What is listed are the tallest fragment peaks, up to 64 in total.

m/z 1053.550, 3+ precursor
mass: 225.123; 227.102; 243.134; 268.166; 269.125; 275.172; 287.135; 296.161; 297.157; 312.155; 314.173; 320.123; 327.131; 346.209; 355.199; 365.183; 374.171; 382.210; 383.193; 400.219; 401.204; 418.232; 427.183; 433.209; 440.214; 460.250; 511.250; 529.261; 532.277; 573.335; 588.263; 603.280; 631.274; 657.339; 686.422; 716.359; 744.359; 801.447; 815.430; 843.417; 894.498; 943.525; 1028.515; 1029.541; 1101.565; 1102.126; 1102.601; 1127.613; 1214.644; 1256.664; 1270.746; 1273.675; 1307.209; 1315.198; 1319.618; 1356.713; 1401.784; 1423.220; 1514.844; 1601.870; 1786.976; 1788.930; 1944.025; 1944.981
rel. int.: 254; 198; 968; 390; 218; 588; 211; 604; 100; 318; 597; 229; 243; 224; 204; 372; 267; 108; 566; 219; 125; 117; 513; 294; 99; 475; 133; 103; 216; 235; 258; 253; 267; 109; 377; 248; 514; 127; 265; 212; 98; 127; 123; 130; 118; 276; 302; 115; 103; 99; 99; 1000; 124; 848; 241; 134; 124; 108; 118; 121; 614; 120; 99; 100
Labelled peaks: y2 +KQ at 275.172, y3 +A at 346.209, y4 +N at 460.250, y5 +I at 573.335, y6 +I at 686.422, y7 +D at 801.447, y11 at 1273.675, y12 +K at 1401.784, y13 +L at 1514.844, y17 at 1786.976, y18 2+ +V at 943.525, y25 2+ at 1315.198, b2 +EL at 243.134, b3 +A at 314.173, b4 +S at 401.204, b5 +Q at 529.261, y11-NH3 at 1256.664, b2-H2O at 225.123, b3-H2O at 296.161, b4-H2O at 383.193, b5-H2O at 511.250, internal PE at 227.102, internal ASQ-H2O at 269.125, internal ASQ at 287.135, internal PDV at 312.155, internal DGF at 320.123, internal KPE at 355.199, internal PEF at 374.171, internal LASQ at 400.219, internal PDVD at 427.183, internal DGFL at 433.209, internal QPDV at 440.214, internal PEFVD at 588.263, internal PDVDGF at 631.274
Likeliest peptide: ELASQPDVDGFLVGGASLKPEFVDIINAKQ via the M+1 peak - 90%
Modified residues: none; Formula: C142H225N35O46; Monoisotopic mass: 3156.6343 Da; From protein: Triosephosphate isomerase (TPI1, P60174); Organism: Homo sapiens; Order not shown by the fragments: E1-L2, P6-L12, G14-S17, P20-V23, K29-Q30

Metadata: Sample species: Homo sapiens. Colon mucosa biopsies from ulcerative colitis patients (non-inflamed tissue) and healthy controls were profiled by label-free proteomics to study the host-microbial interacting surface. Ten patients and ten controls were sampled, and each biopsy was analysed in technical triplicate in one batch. Conditions of this sample: material: colon mucosa biopsy (sigmoid); clinical group: ulcerative colitis (non-inflamed tissue); method: nanoLC C18, Q Exactive Plus, positive DDA, label-free. Dissociation method: HCD.